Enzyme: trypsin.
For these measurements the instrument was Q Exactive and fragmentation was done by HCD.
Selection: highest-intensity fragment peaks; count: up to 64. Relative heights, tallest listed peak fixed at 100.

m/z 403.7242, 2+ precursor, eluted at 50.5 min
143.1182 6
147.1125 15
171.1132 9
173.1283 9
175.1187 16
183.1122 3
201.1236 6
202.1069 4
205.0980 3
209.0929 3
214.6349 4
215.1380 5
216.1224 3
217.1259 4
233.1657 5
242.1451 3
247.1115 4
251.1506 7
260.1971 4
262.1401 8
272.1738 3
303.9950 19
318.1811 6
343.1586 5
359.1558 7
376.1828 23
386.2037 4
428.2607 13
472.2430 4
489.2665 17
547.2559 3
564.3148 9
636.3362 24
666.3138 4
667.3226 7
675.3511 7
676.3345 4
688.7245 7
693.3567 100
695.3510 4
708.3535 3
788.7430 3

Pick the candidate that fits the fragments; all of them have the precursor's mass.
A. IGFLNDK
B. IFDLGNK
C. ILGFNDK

A, sequence IGFLNDK. b and y ions matched in the spectrum: 8 for A, 5 for B and 4 for C.

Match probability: 0.99
Fragment ions: 143.12 a2, 147.11 y1, 171.11 b2, 205.10 internal GF, 262.14 y2, 318.18 b3, 343.16 internal LND, 359.16 y3-NH3, 376.18 y3, 472.24 y4-NH3, 489.27 y4, 636.34 y5, 675.35 y6-H2O, 676.33 y6-NH3, 693.36 y6